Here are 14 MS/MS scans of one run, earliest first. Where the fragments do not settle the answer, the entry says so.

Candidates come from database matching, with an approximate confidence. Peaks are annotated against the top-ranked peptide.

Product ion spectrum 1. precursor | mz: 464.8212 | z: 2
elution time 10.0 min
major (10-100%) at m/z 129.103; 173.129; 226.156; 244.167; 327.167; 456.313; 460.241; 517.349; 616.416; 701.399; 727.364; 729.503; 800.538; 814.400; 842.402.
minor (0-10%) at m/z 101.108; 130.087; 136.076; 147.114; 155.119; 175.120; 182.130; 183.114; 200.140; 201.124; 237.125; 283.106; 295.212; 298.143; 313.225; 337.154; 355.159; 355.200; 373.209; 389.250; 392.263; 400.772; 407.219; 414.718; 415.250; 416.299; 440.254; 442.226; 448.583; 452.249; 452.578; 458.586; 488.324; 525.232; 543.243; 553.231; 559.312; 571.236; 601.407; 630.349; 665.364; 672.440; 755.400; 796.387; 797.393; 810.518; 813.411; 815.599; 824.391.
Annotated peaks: a1+ = 101.108 | y1-H2O+ = 129.103 | y1-NH3+ = 130.087 | y1+ = 147.114 | b2-H2O+ = 182.130 | b2-NH3+ = 183.114 | b2+ = 200.140 | b3-H2O+ = 295.212 | b3+ = 313.225 | y7-NH3++ = 392.263 | y7++ = 400.772 | y3+ = 416.299 | y4+ = 517.349 | y5+ = 616.416 | y6+ = 729.503 | y7+ = 800.538
Peptide matches:
#1 KAIVTLRK (high, 95%)
Molecular formula: C42H81N13O10 | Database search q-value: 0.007

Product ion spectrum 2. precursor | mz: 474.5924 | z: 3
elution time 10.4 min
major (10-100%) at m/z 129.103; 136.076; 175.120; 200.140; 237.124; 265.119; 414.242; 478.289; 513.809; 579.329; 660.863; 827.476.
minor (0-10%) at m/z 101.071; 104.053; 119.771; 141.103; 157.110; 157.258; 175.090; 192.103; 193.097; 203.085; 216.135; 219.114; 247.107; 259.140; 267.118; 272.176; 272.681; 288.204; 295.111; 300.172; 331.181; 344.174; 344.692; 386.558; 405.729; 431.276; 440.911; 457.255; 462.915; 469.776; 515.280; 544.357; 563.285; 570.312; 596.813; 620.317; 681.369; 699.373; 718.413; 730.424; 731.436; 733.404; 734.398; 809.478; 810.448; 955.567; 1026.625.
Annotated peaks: none made
Peptide matches: unassigned

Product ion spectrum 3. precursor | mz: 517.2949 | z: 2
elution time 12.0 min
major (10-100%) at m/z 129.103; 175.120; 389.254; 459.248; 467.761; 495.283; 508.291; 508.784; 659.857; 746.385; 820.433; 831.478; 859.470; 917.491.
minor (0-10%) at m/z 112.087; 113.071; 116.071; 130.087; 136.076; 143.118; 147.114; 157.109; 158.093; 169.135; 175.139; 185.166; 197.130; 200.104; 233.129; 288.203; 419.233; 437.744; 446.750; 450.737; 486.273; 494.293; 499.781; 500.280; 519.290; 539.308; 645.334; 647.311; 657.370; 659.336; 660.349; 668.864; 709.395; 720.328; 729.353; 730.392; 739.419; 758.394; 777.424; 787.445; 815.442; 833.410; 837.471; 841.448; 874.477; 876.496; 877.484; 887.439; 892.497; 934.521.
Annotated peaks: imm(R-NH3) = 112.087 | imm(Y) = 136.076 | y1-H2O+ = 157.109 | y1-NH3+ = 158.093 | a2+ = 169.135 | y1+ = 175.120 | b2+ = 197.130 | y2+ = 288.203 | y3+ = 389.254 | y6++ = 419.233 | y7-NH3++ = 459.248 | y7++ = 467.761 | y4-H2O+ = 500.280 | precursor-H2O++ = 508.291 | precursor-NH3++ = 508.784 | b5+ = 645.334 | y5-NH3+ = 657.370 | b6-NH3+ = 729.353 | b6+ = 746.385 | y6-NH3+ = 820.433 | a7+ = 831.478 | y6+ = 837.471 | b7-H2O+ = 841.448 | b7+ = 859.470 | y7-NH3+ = 917.491 | y7+ = 934.521
Peptide matches:
#1 VPYRETIR (moderate, 70%)

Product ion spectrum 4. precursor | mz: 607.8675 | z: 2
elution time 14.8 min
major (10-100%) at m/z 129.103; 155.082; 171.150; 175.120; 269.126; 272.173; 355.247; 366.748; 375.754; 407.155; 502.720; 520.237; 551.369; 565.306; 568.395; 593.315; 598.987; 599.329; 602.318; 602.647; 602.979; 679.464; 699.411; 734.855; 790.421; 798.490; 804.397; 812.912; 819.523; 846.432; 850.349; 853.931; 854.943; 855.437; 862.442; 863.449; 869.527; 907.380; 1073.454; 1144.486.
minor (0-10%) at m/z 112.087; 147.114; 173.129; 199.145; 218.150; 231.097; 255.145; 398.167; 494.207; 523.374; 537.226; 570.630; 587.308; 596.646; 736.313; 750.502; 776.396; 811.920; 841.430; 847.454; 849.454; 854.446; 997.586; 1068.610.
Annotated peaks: imm(R-NH3) = 112.087 | y1-H2O+ = 129.103 | y1+ = 147.114 | y2+ = 218.150 | b7+ = 699.411 | b8+ = 798.490 | b9+ = 869.527 | b10+ = 997.586 | b11+ = 1068.610
Peptide matches:
#1 RITASLGVAQAK (moderate, 75%)

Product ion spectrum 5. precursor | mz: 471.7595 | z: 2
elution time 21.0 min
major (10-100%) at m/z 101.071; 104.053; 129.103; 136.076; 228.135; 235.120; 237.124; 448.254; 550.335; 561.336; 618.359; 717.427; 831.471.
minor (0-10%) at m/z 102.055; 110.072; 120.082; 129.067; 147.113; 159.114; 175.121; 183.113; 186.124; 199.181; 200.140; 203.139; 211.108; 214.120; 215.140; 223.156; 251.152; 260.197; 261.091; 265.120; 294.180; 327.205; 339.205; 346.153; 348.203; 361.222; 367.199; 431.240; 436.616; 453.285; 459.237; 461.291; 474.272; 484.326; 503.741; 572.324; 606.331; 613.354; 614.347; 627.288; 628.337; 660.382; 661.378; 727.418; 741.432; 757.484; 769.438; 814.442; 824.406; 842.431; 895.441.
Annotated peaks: none made
Peptide matches: unidentified

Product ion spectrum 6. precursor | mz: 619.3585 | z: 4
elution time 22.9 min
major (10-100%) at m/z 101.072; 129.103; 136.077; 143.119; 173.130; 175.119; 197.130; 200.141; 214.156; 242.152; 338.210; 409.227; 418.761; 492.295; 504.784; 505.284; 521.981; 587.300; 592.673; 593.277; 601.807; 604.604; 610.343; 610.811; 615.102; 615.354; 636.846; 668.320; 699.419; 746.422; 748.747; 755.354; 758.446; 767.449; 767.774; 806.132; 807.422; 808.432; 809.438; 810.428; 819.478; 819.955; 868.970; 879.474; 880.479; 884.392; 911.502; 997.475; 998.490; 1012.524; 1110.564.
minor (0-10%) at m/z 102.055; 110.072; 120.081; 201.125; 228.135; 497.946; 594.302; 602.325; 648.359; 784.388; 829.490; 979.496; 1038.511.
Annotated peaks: imm(E) = 102.055 | imm(F) = 120.081 | y1+ = 175.119 | b7++ = 418.761 | b8++ = 492.295 | y13+++ = 497.946 | b13+++ = 521.981 | b15+++ = 592.673 | precursor-NH3++++ = 615.102 | precursor-NH3++++ isotope = 615.354 | y11++ = 648.359 | y6+ = 699.419 | y13++ = 746.422 | b20+++ = 767.449 | b7-NH3+ = 819.478 | y14++ = 819.955 | y15-NH3++ = 868.970 | y8+ = 911.502
Peptide matches:
#1 RVRPLVDFPVVERPDAVKPER (high, 85%)
Molecular formula: C111H184N34O30 | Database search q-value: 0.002

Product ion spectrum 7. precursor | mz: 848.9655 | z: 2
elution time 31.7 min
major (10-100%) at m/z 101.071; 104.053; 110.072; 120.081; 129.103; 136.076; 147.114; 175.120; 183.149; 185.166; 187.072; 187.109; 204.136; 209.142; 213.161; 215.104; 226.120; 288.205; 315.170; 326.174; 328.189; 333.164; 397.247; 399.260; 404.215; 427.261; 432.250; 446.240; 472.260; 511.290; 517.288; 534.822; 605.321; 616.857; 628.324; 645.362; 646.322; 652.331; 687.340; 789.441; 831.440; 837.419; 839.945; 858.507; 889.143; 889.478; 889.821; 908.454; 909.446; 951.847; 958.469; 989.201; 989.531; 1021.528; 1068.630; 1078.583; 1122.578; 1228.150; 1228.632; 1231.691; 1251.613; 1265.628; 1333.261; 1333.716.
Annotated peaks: none made
Peptide matches: no reliable match

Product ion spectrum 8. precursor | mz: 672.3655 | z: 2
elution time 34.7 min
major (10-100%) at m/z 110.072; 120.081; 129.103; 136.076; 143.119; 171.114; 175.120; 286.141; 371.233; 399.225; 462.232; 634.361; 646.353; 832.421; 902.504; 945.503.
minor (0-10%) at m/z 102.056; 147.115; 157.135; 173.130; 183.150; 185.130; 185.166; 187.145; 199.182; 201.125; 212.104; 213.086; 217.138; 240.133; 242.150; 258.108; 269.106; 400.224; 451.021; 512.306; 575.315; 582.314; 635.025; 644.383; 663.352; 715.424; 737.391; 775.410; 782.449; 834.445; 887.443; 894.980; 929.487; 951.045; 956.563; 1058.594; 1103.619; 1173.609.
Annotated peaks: none made
Peptide matches: unassigned

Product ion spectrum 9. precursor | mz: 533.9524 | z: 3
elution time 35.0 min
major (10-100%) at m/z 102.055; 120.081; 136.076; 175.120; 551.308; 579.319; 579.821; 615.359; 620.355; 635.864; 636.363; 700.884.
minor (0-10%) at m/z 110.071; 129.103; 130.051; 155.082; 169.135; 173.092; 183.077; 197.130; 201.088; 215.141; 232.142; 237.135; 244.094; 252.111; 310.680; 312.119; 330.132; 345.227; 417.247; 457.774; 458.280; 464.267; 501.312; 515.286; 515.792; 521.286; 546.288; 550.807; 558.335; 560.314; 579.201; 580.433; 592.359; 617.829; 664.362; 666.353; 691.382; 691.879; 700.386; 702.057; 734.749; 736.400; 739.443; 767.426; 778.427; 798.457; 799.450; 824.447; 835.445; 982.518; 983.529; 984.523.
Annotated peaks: none made
Peptide matches: no confident match
Some peaks fit a peptide that may have been co-isolated: HGGIVGVFGYGGGVIGR (3+), giving y1+ = 175.120 | y2+ = 232.142 | b3+ = 252.111 | y3+ = 345.227 | y5+ = 501.312 | b6+ = 521.286 | y6+ = 558.335 | y7+ = 615.359 | b7+ = 620.355 | b9+ = 824.447 | y9+ = 835.445

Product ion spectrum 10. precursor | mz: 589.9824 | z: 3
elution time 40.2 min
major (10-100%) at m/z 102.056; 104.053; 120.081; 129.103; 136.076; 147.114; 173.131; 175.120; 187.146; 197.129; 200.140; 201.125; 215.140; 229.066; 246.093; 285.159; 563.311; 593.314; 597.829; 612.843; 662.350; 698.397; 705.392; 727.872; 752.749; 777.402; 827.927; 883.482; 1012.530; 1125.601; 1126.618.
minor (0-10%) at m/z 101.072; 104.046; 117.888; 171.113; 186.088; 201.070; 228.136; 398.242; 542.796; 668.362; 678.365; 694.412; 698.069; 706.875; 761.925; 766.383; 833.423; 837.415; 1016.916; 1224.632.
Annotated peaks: imm(Q) = 101.072 | imm(E) = 102.056 | imm(M) = 104.053 | y1-H2O+ = 129.103 | y1+ = 147.114 | y2-H2O+ = 200.140 | y2-NH3+ = 201.125 | b2-NH3+ = 229.066 | b2+ = 246.093 | internal-NLG = 285.159 | internal-LGQV = 398.242 | y10++ = 563.311 | y11++ = 612.843 | y12-NH3++ = 668.362 | y13++ = 705.392 | y14++ = 761.925 | y8+ = 883.482 | y9+ = 1012.530 | y10+ = 1125.601
Peptide matches:
#1 MNLGQVLETHLGWAAK (high, 90%)
Molecular formula: C79H126N22O22S | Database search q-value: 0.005

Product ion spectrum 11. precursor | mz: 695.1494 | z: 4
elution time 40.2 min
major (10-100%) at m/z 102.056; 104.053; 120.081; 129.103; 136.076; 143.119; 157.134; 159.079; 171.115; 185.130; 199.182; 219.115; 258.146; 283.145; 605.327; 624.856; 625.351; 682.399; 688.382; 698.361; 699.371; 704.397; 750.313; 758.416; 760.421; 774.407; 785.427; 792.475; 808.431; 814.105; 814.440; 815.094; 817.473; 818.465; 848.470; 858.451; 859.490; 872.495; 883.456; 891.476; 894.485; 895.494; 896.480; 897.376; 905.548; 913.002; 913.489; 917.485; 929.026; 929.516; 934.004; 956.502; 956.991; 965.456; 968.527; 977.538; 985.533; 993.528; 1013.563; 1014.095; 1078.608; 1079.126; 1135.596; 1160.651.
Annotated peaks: none made
Peptide matches: not identified

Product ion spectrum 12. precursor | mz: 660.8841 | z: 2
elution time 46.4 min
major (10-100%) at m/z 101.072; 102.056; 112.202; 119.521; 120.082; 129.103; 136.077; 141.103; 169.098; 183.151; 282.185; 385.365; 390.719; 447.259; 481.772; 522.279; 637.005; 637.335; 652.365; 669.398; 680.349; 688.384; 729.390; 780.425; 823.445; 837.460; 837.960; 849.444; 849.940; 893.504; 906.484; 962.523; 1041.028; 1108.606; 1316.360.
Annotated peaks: imm(Q) = 101.072 | imm(E) = 102.056 | y1-H2O+ = 129.103 | imm(Y) = 136.077 | y7++ = 390.719 | y8++ = 447.259 | y6+ = 652.365 | b6+ = 669.398 | y7+ = 780.425 | y8+ = 893.504
Peptide matches:
#1 GEKIIQGYLATK (very low, 30%)

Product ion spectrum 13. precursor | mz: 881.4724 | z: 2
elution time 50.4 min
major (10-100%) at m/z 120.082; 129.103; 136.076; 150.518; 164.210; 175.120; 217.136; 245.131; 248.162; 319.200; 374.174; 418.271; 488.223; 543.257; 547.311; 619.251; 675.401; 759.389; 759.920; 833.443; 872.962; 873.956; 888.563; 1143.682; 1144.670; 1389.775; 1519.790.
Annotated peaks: none made
Peptide matches: no peptide assigned

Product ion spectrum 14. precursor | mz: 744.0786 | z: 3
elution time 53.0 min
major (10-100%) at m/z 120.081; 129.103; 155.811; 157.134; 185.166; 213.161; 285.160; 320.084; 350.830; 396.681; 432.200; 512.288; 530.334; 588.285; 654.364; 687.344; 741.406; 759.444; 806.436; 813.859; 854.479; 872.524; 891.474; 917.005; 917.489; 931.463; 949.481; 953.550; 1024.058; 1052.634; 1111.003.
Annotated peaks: none made
Peptide matches: not identified

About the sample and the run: Sample source (organism): Desulfofundulus sp. TPOSR. The sample: strain: TPOSR (DSM 110707); genome: GCF_011393055.1; material: cells; treatment: lactate (20 mM) as electron donor; time: mid-exponential phase. Cleavage enzyme: trypsin. Run on Orbitrap Exploris 480, fragmented with HCD.